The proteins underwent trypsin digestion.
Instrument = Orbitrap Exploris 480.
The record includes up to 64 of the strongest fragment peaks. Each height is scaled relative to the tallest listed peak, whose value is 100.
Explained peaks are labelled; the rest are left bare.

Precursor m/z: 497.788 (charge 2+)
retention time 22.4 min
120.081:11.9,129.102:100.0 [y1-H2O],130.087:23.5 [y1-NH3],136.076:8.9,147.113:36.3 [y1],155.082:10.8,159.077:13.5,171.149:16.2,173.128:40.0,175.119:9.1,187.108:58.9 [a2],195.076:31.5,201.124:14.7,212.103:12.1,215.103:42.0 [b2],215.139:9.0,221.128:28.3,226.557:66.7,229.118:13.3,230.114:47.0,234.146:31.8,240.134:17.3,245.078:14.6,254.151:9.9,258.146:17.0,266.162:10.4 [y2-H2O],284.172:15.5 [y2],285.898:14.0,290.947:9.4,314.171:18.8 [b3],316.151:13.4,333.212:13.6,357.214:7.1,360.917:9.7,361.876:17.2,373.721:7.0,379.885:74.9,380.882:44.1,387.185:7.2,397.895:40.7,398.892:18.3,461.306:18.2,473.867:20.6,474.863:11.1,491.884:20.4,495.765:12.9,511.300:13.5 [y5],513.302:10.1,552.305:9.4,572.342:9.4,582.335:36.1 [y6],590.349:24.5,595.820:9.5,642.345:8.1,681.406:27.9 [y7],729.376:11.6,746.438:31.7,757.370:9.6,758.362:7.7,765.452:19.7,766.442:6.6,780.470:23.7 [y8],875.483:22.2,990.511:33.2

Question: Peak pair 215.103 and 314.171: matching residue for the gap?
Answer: The step is 99.068; valine (V) has residue mass 99.068 and matches it.

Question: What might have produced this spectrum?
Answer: DVVVAGGLHK (99%)
Likely co-fragmented peptide: TQASLDEGVEKVSK, charge 3, m/z 497.59; its peaks: b2 230.114, y2 234.146, y3 333.212, y4 461.306, y5 590.349, y7 746.438, y8 875.483, y9 990.511